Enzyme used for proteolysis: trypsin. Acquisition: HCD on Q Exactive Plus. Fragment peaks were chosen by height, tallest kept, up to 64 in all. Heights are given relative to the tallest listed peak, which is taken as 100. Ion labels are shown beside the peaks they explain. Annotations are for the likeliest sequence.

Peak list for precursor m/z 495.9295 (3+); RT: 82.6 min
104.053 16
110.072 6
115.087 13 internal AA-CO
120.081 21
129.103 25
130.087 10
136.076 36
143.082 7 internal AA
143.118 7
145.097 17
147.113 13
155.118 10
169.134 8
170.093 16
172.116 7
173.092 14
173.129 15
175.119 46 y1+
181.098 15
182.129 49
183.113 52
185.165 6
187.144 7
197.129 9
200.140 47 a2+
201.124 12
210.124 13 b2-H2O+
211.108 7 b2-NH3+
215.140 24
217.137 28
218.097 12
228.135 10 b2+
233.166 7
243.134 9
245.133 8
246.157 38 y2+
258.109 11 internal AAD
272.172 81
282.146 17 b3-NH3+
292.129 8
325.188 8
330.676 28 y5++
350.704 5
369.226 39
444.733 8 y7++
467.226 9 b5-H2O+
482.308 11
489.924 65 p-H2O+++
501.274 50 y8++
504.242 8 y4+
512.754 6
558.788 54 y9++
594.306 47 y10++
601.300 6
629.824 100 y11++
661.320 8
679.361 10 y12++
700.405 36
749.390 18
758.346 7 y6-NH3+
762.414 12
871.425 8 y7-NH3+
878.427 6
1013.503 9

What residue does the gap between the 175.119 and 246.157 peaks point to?
Observed difference: 71.038. Matching residue: alanine (A). Residue mass: 71.037.

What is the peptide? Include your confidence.
- QVAADLLDREEAR: 0.99